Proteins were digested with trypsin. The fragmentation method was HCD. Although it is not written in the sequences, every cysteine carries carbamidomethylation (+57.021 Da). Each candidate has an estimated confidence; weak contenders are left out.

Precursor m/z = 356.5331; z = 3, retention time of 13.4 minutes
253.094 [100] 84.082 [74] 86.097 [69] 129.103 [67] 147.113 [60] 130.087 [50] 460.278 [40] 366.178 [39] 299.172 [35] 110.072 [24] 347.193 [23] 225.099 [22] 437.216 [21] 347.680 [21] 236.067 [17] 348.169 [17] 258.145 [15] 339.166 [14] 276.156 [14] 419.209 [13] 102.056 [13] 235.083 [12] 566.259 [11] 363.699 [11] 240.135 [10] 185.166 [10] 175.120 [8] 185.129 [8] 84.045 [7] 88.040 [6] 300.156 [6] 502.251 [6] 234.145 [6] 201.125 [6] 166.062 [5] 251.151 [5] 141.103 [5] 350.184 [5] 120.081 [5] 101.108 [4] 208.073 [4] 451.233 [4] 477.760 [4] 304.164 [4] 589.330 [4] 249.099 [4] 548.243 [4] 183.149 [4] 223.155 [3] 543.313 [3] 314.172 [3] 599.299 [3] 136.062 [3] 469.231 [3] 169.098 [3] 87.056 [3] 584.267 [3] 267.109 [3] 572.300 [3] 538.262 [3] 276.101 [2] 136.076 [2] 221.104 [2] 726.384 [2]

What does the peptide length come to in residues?
It has 9 residues.

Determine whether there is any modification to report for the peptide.
None to report.

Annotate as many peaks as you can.
147.113 [y1 +K]; 234.145 [y2 +S]; 589.330 [y5 +QNL]; 726.384 [y6 +H]; 363.699 [y6++]; 240.135 [b4++]; 304.164 [b5++ +Q]; 129.103 [y1-H2O]; 130.087 [y1-NH3]; 572.300 [y5-NH3]; 185.166 [a2]; 348.169 [internal-VEH-H2O]; 366.178 [internal-VEH]; 84.045 [E-H2O immonium]; 84.082 [K-NH3 immonium]; 86.097 [L/I immonium]; 87.056 [N immonium]; 101.108 [K immonium]; 102.056 [E immonium]; 110.072 [H immonium]

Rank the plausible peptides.
IVEHQNLSK, 0.99

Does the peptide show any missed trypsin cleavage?
Zero missed sites.

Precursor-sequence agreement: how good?
Calculation gives m/z 356.5330, hence an error of +0.3 ppm.

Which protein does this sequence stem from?
ESF1 homolog (ESF1, Q9H501), residues 728 to 736.

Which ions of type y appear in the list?
y1, y2, y5 and y6.